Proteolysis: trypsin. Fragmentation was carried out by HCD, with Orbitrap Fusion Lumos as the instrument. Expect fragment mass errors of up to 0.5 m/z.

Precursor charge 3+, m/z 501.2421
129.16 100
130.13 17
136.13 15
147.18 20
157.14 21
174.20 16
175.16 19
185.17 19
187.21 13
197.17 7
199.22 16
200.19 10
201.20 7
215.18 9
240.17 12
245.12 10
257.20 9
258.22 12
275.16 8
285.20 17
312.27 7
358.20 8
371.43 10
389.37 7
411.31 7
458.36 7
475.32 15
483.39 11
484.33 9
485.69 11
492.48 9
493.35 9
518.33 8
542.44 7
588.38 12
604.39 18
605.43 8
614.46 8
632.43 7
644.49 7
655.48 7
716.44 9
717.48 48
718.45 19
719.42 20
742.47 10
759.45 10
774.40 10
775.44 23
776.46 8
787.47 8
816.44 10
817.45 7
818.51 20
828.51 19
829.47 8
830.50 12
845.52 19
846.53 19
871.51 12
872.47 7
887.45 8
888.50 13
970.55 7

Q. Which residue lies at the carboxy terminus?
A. Arginine [R].

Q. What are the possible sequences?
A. SSDELVESHETIR (prob. 99%)

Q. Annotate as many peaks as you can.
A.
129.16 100 unknown
130.13 17 unknown
136.13 15 unknown
147.18 20 a2
157.14 21 b2-18 or y1-18
174.20 16 unknown
175.16 19 y1 or b2
185.17 19 unknown
187.21 13 unknown
197.17 7 unknown
199.22 16 unknown
200.19 10 unknown
201.20 7 unknown
215.18 9 unknown
240.17 12 unknown
245.12 10 unknown
257.20 9 unknown
258.22 12 unknown
275.16 8 unknown
285.20 17 unknown
312.27 7 unknown
358.20 8 unknown
371.43 10 unknown
389.37 7 y3
411.31 7 unknown
458.36 7 unknown
475.32 15 unknown
483.39 11 unknown
484.33 9 unknown
485.69 11 y8(2+)
492.48 9 unknown
493.35 9 unknown
518.33 8 y4
542.44 7 y9(2+)
588.38 12 unknown
604.39 18 unknown
605.43 8 unknown
614.46 8 unknown
632.43 7 unknown
644.49 7 unknown
655.48 7 unknown
716.44 9 unknown
717.48 48 unknown
718.45 19 unknown
719.42 20 unknown
742.47 10 y6
759.45 10 unknown
774.40 10 unknown
775.44 23 unknown
776.46 8 unknown
787.47 8 unknown
816.44 10 unknown
817.45 7 unknown
818.51 20 unknown
828.51 19 unknown
829.47 8 unknown
830.50 12 unknown
845.52 19 unknown
846.53 19 unknown
871.51 12 y7
872.47 7 y7 M+1
887.45 8 unknown
888.50 13 unknown
970.55 7 y8

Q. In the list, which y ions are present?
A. y3, y4, y6, y7, y8 and y9.